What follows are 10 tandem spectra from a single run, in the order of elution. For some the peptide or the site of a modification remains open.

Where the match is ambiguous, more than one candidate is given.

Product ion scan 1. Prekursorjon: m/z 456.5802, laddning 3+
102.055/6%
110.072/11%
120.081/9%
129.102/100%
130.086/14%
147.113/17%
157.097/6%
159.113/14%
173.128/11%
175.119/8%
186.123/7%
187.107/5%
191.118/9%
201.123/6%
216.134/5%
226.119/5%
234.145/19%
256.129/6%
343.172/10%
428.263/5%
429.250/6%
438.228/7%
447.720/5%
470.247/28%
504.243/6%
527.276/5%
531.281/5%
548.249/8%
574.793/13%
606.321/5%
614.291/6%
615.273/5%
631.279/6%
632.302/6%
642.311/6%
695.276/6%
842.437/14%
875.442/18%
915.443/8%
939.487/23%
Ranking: {"[Formyl]-KSGKPPLQNNEK": "80%", "K[Formyl]SGKPPLQNNEK": "10%"}
The fragments leave the site open.
Interpreted peaks, taking the likeliest candidate:
| m/z | ion |
|---|---|
| 102.055 | Imm-E |
| 129.102 | a1 |
| 130.086 | y1-NH3 |
| 147.113 | y1 |
| 157.097 | b1 |
| 186.123 | int GK |
| 216.134 | a2 |
| 226.119 | b2-H2O |
| 429.250 | b4 |
| 470.247 | y8^2 |
| 504.243 | y4 |
| 606.321 | y11^2 |
| 614.291 | y5-H2O |
| 615.273 | y5-NH3 |
| 632.302 | y5 |
| 842.437 | y7 |
| 939.487 | y8 |

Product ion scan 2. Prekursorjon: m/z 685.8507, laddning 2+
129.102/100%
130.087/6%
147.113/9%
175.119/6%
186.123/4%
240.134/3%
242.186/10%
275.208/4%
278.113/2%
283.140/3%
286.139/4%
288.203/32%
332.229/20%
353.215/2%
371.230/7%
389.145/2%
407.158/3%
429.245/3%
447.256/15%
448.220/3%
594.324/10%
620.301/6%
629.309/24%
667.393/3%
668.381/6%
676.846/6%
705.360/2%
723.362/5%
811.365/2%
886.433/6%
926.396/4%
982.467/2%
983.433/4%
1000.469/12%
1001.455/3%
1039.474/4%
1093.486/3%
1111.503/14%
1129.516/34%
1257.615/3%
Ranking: {"IKENYEFN[Deamidated]GKK": "99%"}
Interpreted peaks:
| m/z | ion |
|---|---|
| 129.102 | y1-H2O |
| 130.087 | y1-NH3 |
| 147.113 | y1 |
| 186.123 | int GK |
| 242.186 | b2 |
| 275.208 | y2 |
| 278.113 | int NY |
| 332.229 | y3 |
| 353.215 | b3-H2O |
| 371.230 | b3 |
| 389.145 | int ENY-H2O |
| 407.158 | int ENY |
| 429.245 | y4-H2O |
| 447.256 | y4 |
| 448.220 | int FN[Deamidated]GK |
| 594.324 | y5 |
| 620.301 | y10-H2O^2 |
| 629.309 | y10^2 |
| 676.846 | precursor-H2O^2 |
| 705.360 | y6-H2O |
| 723.362 | y6 |
| 886.433 | y7 |
| 982.467 | y8-H2O |
| 1000.469 | y8 |
| 1039.474 | b8 |
| 1111.503 | y9-H2O |
| 1129.516 | y9 |
| 1257.615 | y10 |

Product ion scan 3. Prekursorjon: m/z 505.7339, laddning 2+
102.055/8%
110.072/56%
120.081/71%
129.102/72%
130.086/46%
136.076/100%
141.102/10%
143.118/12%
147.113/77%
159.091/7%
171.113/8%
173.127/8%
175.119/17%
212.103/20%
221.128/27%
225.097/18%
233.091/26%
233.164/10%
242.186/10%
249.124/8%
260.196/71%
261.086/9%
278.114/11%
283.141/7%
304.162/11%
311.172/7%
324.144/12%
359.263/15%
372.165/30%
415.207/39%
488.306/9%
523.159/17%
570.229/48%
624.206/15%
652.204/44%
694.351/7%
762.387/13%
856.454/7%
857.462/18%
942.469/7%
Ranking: {"HSFC[Trioxidation]EVLK": "90%"}
Interpreted peaks:
| m/z | ion |
|---|---|
| 102.055 | Imm-E |
| 110.072 | Imm-H |
| 120.081 | Imm-F |
| 129.102 | y1-H2O |
| 130.086 | y1-NH3 |
| 147.113 | y1 |
| 225.097 | b2 |
| 242.186 | y2-H2O |
| 260.196 | y2 |
| 359.263 | y3 |
| 372.165 | b3 |
| 488.306 | y4 |
| 523.159 | b4 |
| 624.206 | a5 |
| 652.204 | b5 |

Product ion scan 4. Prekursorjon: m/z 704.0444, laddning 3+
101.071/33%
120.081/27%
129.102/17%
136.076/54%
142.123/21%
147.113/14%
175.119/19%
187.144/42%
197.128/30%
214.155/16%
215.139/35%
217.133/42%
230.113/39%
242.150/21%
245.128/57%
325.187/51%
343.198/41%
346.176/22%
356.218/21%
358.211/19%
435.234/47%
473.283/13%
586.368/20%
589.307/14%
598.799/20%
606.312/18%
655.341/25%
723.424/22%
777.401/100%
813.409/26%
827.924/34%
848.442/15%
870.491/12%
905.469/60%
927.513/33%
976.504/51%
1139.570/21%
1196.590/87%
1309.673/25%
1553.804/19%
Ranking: {"ITQLTPFIGYAGGK[Carbamidomethyl]TQTEK": "70%"}
Interpreted peaks:
| m/z | ion |
|---|---|
| 101.071 | Imm-Q |
| 120.081 | Imm-F |
| 129.102 | y1-H2O |
| 136.076 | Imm-Y |
| 147.113 | y1 |
| 187.144 | a2 |
| 197.128 | b2-H2O |
| 214.155 | int QL-CO |
| 215.139 | b2 |
| 217.133 | int PF-CO |
| 230.113 | int TQ |
| 242.150 | int QL |
| 245.128 | int PF |
| 325.187 | b3-H2O |
| 343.198 | b3 |
| 346.176 | int TPF |
| 358.211 | int PFI |
| 598.799 | y11^2 |
| 606.312 | y5 |
| 655.341 | y12^2 |
| 777.401 | y14^2 |
| 827.924 | y15^2 |
| 848.442 | y7 |
| 905.469 | y8 |
| 976.504 | y9 |
| 1139.570 | y10 |
| 1196.590 | y11 |
| 1309.673 | y12 |
| 1553.804 | y14 |

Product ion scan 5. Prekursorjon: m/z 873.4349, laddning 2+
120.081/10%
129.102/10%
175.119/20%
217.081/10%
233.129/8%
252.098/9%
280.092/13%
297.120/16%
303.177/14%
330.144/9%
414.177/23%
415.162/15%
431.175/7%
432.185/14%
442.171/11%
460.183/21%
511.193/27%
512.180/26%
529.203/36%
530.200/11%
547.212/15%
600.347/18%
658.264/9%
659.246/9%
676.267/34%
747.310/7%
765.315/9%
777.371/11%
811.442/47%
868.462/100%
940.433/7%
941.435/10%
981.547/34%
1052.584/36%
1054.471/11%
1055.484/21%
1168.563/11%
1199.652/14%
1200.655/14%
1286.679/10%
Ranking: {"[Formyl]-NGPYSFALGPNPTVQR": "90%"}
Interpreted peaks:
| m/z | ion |
|---|---|
| 120.081 | Imm-F |
| 175.119 | y1 |
| 280.092 | b3-NH3 |
| 297.120 | b3 |
| 303.177 | y2 |
| 432.185 | a4 |
| 442.171 | b4-H2O |
| 460.183 | b4 |
| 529.203 | b5-H2O |
| 547.212 | b5 |
| 600.347 | y5 |
| 676.267 | b6-H2O |
| 747.310 | b7-H2O |
| 765.315 | b7 |
| 811.442 | y7 |
| 868.462 | y8 |
| 981.547 | y9 |
| 1052.584 | y10 |
| 1199.652 | y11 |
| 1200.655 | y11 isotope |
| 1286.679 | y12 |

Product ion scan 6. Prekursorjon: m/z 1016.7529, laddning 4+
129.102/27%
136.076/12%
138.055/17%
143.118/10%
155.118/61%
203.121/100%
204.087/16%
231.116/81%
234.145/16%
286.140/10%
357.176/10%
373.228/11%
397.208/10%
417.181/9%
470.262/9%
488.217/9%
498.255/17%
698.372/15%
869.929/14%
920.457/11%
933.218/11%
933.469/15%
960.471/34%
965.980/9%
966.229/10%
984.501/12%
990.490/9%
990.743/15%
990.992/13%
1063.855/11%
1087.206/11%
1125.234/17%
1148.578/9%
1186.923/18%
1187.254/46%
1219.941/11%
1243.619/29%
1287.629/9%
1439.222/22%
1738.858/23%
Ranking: not identified

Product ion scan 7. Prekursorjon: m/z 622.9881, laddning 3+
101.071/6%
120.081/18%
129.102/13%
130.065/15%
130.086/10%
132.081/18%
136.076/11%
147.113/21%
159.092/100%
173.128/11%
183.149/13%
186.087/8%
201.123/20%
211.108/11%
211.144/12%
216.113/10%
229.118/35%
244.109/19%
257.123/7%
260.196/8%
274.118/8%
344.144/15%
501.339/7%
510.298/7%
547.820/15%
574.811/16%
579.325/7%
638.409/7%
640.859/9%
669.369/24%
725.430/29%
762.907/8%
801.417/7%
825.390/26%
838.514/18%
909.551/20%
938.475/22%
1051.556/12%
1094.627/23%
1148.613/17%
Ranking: {"[Formyl]-SLDWGWGQAISHQLLK": "85%"}
Interpreted peaks:
| m/z | ion |
|---|---|
| 101.071 | Imm-Q |
| 129.102 | y1-H2O |
| 130.086 | y1-NH3 |
| 147.113 | y1 |
| 159.092 | Imm-W |
| 186.087 | int GQ |
| 201.123 | a2 |
| 211.108 | b2-H2O |
| 216.113 | int WG-CO |
| 229.118 | b2 |
| 244.109 | int WG |
| 257.123 | int GQA |
| 260.196 | y2 |
| 344.144 | b3 |
| 501.339 | y4 |
| 510.298 | y9-H2O^2 |
| 547.820 | y10^2 |
| 640.859 | y11^2 |
| 669.369 | y12^2 |
| 725.430 | y6 |
| 838.514 | y7 |
| 909.551 | y8 |
| 1094.627 | y10 |

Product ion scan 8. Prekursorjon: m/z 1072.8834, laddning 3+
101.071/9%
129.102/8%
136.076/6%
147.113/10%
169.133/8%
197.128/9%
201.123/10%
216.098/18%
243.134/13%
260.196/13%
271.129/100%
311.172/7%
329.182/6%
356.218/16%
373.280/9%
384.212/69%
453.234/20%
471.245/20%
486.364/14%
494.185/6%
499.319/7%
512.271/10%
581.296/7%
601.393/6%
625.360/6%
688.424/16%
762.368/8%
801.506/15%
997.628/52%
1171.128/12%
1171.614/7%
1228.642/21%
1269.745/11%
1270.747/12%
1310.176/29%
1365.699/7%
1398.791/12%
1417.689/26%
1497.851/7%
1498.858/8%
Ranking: {"[Formyl]-EILSQYDSTIQEHFVEGSQPVLSDLLLK": "90%"}
Interpreted peaks:
| m/z | ion |
|---|---|
| 101.071 | Imm-Q |
| 129.102 | y1-H2O |
| 136.076 | Imm-Y |
| 147.113 | y1 |
| 169.133 | int PV-CO |
| 197.128 | int PV |
| 201.123 | int LS |
| 216.098 | int SQ |
| 243.134 | a2 |
| 260.196 | y2 |
| 271.129 | b2 |
| 311.172 | int LSQ-H2O |
| 329.182 | int LSQ |
| 356.218 | a3 |
| 373.280 | y3 |
| 384.212 | b3 |
| 453.234 | b4-H2O |
| 471.245 | b4 |
| 486.364 | y4 |
| 494.185 | int SQYD |
| 499.319 | y9^2 |
| 512.271 | int PVLSD |
| 581.296 | b5-H2O |
| 601.393 | y5 |
| 688.424 | y6 |
| 762.368 | b6 |
| 801.506 | y7 |
| 997.628 | y9 |
| 1269.745 | y12 |
| 1270.747 | y12 isotope |
| 1398.791 | y13 |
| 1497.851 | y14 |
| 1498.858 | y14 isotope |

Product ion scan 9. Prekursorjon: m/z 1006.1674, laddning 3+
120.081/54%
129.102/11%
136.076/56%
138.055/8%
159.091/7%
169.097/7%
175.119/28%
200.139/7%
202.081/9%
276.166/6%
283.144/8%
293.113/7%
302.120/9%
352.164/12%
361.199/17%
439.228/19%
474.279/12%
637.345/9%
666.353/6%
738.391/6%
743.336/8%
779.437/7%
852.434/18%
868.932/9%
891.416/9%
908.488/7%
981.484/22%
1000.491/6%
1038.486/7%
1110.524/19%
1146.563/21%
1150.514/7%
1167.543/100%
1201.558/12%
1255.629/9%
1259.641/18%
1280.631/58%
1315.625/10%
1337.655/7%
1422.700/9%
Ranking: {"FGFYEVFK[Carbamidomethyl]ALYSNILGEENTYLWR": "70%"}
Interpreted peaks:
| m/z | ion |
|---|---|
| 120.081 | Imm-F |
| 136.076 | Imm-Y |
| 159.091 | Imm-W |
| 175.119 | y1 |
| 202.081 | int SN |
| 293.113 | int YE |
| 352.164 | b3 |
| 361.199 | y2 |
| 474.279 | y3 |
| 637.345 | y4 |
| 738.391 | y5 |
| 743.336 | b6 |
| 852.434 | y6 |
| 868.932 | b14^2 |
| 981.484 | y7 |
| 1000.491 | precursor-NH3^3 |
| 1110.524 | y8 |
| 1146.563 | b9 |
| 1150.514 | y9-NH3 |
| 1167.543 | y9 |
| 1259.641 | b10 |
| 1280.631 | y10 |
| 1422.700 | b11 |

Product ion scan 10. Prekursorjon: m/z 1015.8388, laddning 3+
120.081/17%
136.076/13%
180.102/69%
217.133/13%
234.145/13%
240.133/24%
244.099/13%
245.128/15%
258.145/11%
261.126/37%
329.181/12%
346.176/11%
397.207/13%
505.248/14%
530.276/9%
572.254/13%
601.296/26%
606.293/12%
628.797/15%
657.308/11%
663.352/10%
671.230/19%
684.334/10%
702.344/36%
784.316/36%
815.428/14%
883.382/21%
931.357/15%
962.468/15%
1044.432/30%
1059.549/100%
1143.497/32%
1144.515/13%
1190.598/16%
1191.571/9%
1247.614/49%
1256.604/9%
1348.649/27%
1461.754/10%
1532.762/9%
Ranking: {"IM[Oxidation]PFTSSC[Trioxidation]LVIGSLALTGMPFLTGFYSK": "85%"}
Interpreted peaks:
| m/z | ion |
|---|---|
| 120.081 | Imm-F |
| 136.076 | Imm-Y |
| 217.133 | int PF-CO |
| 234.145 | y2 |
| 240.133 | int IGS-H2O |
| 245.128 | int PF |
| 258.145 | int IGS |
| 261.126 | b2 |
| 329.181 | int GSLA |
| 346.176 | int PFT |
| 397.207 | y3 |
| 505.248 | b4 |
| 530.276 | y9^2 |
| 601.296 | y5 |
| 606.293 | b5 |
| 663.352 | int PFLTGF |
| 671.230 | int PFTSSC[Trioxidation] |
| 684.334 | y6-H2O |
| 702.344 | y6 |
| 815.428 | y7 |
| 931.357 | b8 |
| 1044.432 | b9 |
| 1059.549 | y9 |
| 1143.497 | b10 |
| 1190.598 | y10 |
| 1247.614 | y11 |
| 1256.604 | b11 |
| 1348.649 | y12 |
| 1461.754 | y13 |
| 1532.762 | y14 |

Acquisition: The sample comes from Mus musculus. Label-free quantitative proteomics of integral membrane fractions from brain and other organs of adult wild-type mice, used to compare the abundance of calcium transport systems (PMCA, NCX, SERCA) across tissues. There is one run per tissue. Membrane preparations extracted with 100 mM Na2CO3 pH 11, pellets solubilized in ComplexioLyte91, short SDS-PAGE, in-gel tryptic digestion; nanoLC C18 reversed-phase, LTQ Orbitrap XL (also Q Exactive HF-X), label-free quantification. The sample: genotype: wild type; material: kidney; extract: integral membrane fraction (carbonate-extracted); time: adult. Peptides were produced with trypsin as the protease.